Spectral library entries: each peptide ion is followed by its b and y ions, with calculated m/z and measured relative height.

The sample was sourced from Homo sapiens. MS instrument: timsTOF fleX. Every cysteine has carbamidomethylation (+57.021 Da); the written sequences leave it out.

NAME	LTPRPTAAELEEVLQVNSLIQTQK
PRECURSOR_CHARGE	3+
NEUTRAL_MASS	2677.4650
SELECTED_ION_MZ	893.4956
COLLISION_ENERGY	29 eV
Ion m/z | Abund | assignment
376.2191 | 0.67 | y3
504.2776 | 0.79 | y4
617.3617 | 0.57 | y5
636.3695 | 0.61 | y11²⁺
654.8433 | 0.50 | b12²⁺
666.3933 | 0.20 | b6
685.9037 | 0.98 | y12²⁺
704.3776 | 0.55 | b13²⁺
730.4457 | 0.39 | y6
750.4250 | 0.53 | y13²⁺
760.9196 | 0.81 | b14²⁺
817.4778 | 0.69 | y7
824.9489 | 0.64 | b15²⁺
874.4831 | 1.00 | b16²⁺
931.5045 | 0.65 | b17²⁺
931.5208 | 0.99 | y8
937.5101 | 0.45 | b9
975.0206 | 0.58 | b18²⁺
1030.5891 | 0.42 | y9
1031.5626 | 0.49 | b19²⁺
1050.5942 | 0.54 | b10
1088.1046 | 0.90 | b20²⁺
1152.1339 | 0.58 | b21²⁺
1158.6477 | 0.30 | y10
1266.6870 | 0.39 | b23²⁺
1271.7318 | 0.46 | y11
1308.6794 | 0.40 | b12

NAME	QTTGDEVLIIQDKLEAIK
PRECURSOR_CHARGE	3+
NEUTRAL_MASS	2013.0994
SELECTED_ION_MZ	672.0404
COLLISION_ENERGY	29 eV
Ion m/z | Abund | assignment
230.1135 | 0.76 | b2
331.2340 | 0.52 | y3
472.7742 | 0.74 | y8²⁺
503.2096 | 0.50 | b5
529.3162 | 0.70 | y9²⁺
585.8583 | 0.60 | y10²⁺
642.4003 | 0.43 | y11²⁺
691.9345 | 0.38 | y12²⁺
701.4556 | 0.45 | y6
731.3206 | 0.27 | b7
756.4558 | 0.33 | y13²⁺
813.9693 | 0.91 | y14²⁺
816.4825 | 0.29 | y7
842.4800 | 0.42 | y15²⁺
893.0038 | 0.47 | y16²⁺
944.5411 | 1.00 | y8
957.4888 | 0.35 | b9
1057.6252 | 0.36 | y9
1170.7092 | 0.29 | y10
1283.7933 | 0.31 | y11

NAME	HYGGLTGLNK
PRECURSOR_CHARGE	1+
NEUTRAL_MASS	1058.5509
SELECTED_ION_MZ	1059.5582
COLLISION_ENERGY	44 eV
Ion m/z | Abund | assignment
532.3090 | 0.52 | y5
629.3042 | 0.54 | b6
645.3930 | 0.51 | y6
686.3256 | 0.56 | b7
759.4359 | 0.90 | y8
799.4097 | 1.00 | b8
922.4993 | 0.57 | y9

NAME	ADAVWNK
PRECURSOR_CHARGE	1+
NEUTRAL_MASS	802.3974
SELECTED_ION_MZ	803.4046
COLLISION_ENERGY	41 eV
Ion m/z | Abund | assignment
258.1085 | 0.57 | b3
261.1557 | 0.38 | y2
357.1768 | 0.41 | b4
447.2350 | 1.00 | y3
543.2562 | 0.56 | b5
546.3035 | 0.27 | y4
617.3406 | 0.47 | y5
657.2991 | 0.53 | b6
732.3675 | 0.38 | y6

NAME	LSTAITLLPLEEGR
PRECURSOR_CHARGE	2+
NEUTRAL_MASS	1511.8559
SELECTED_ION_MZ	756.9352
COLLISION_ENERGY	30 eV
Ion m/z | Abund | assignment
373.2082 | 0.40 | b4
486.2922 | 0.33 | b5
587.3399 | 0.30 | b6
700.3624 | 1.00 | y6
700.4240 | 0.19 | b7
813.4465 | 0.50 | y7
813.5081 | 0.77 | b8
926.5306 | 0.23 | y8
1027.5782 | 0.40 | y9
1140.6624 | 0.32 | y10
1211.6995 | 0.27 | y11
1312.7471 | 0.20 | y12

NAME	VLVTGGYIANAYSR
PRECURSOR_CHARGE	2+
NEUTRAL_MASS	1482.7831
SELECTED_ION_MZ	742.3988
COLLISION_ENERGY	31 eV
Ion m/z | Abund | assignment
213.1598 | 1.00 | b2
262.1510 | 0.24 | y2
312.2282 | 0.51 | b3
413.2758 | 0.74 | b4
425.2143 | 0.35 | y3
470.2973 | 0.56 | b5
527.3188 | 0.51 | b6
610.2944 | 0.86 | y5
681.3315 | 0.50 | y6
690.3821 | 0.72 | b7
794.4155 | 0.52 | y7
803.4662 | 0.59 | b8
874.5033 | 0.42 | b9
957.4789 | 0.09 | y8
988.5462 | 0.52 | b10
1014.5003 | 0.52 | y9
1071.5217 | 0.35 | y10
1172.5695 | 0.57 | y11
1271.6378 | 0.47 | y12
1309.6787 | 0.16 | b13